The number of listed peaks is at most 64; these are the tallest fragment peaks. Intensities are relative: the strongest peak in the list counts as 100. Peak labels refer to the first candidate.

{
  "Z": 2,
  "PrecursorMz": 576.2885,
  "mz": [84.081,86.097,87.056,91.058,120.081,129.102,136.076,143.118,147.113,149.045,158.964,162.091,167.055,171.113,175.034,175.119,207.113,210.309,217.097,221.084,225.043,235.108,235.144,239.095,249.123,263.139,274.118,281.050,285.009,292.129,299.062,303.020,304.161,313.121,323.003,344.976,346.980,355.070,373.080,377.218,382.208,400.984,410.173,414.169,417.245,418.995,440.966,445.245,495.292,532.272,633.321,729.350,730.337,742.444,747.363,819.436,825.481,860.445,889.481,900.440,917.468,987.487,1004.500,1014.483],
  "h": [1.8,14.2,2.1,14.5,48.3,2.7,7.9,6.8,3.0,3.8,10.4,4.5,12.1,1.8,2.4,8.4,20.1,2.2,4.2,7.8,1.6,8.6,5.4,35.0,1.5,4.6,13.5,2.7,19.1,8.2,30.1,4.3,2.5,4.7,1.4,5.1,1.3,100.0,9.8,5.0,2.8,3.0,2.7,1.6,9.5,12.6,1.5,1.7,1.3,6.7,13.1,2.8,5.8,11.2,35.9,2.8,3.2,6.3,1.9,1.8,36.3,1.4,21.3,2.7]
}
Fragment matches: 86.097 imm(L/I) | 87.056 imm(N) | 120.081 imm(F) | 143.118 internal-GL-CO | 171.113 internal-GL | 175.119 y1 | 207.113 a2 | 217.097 b2-H2O | 235.108 b2 | 274.118 b3-H2O | 292.129 b3 | 304.161 y2 | 417.245 y3 | 532.272 y4 | 633.321 y5 | 729.350 y6-H2O | 730.337 y6-NH3 | 747.363 y6 | 860.445 y7 | 900.440 y8-NH3 | 917.468 y8 | 1004.500 y9
Matches:
- FSGLNTDLER, probability 0.99
Formula: C49H78N14O18
Error: +0.5 ppm
Explained intensity: 44%
Protein match: Zinc-ribbon domain-containing protein (NVIE_018880, A0A060HRI8)
Residues whose order the peaks leave open: none

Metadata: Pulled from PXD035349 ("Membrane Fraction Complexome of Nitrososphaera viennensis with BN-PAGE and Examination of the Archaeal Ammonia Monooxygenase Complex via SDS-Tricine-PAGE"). Sample: Nitrososphaera viennensis EN76. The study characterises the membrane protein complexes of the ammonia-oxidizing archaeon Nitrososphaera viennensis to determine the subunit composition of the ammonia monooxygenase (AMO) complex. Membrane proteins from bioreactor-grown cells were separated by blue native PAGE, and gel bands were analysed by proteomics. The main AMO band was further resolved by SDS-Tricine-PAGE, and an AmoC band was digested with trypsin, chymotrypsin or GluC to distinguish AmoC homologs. The proteins were cleaved with trypsin. Acquisition was done on Q Exactive HF. Multiply charged fragments may be listed at their singly charged m/z, since the data were charge-deconvoluted.